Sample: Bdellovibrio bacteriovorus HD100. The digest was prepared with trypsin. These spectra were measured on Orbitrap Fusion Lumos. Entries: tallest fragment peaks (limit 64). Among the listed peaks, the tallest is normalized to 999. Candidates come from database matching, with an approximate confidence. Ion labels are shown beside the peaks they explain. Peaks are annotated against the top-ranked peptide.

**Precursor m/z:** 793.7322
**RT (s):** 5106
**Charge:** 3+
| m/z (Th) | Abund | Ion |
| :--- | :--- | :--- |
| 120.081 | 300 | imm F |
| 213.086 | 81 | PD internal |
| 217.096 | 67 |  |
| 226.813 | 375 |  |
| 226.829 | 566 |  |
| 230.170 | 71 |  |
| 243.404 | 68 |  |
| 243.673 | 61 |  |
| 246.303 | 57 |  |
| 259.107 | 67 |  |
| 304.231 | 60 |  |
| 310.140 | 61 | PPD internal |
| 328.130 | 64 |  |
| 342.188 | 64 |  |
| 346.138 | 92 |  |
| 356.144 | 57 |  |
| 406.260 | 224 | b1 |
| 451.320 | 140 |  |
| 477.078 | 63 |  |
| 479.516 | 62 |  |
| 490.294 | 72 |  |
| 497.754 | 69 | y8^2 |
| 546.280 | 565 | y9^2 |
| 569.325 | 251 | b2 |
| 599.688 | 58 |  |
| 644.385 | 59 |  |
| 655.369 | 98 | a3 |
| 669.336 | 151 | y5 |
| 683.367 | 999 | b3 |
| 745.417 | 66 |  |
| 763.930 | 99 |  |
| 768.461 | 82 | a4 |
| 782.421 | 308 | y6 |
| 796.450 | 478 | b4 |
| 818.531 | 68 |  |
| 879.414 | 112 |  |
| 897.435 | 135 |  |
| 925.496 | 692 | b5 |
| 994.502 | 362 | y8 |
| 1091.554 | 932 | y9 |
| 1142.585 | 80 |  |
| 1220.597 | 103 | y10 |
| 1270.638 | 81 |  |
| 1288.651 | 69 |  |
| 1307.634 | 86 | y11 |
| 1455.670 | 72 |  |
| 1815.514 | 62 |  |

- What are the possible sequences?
  [+304.2071]-TYNLEFSEPPDLYMISR
Assignment confidence: 99%
Close rivals: none found

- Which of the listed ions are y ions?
  y5, y6, y8, y9, y10 and y11.

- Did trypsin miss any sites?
  No, none.

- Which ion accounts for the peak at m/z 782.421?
  m/z 782.421 is labelled y6, which refers to the last 6 residues (LYMISR), charge 1+.

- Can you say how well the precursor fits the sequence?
  A theoretical m/z of 793.7336 puts the error at -1.7 ppm.